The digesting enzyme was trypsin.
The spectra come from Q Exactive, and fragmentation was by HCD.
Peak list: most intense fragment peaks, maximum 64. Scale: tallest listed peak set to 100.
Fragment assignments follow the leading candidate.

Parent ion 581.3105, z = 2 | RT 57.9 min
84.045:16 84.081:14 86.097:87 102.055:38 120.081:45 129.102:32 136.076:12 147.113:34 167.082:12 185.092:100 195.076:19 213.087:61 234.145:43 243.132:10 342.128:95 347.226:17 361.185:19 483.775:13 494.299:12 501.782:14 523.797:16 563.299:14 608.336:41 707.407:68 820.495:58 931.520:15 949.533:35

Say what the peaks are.
147.113,y1+ +K
234.145,y2+ +S
347.226,y3+ +L
494.299,y4+ +F
608.336,y5+ +N
707.407,y6+ +V
820.495,y7+ +L
949.533,y8+ +E
523.797,y9++ +P
213.087,b2+ +DP
342.128,b3+ +E
129.102,y1-H2O+
931.520,y8-H2O+
195.076,b2-H2O+
185.092,a2+
243.132,internal EL
361.185,internal VNF
84.045,imm. E-H2O
84.081,imm. K-NH3
86.097,imm. L/I
102.055,imm. E
120.081,imm. F

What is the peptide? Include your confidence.
DPELVNFLSK [99%]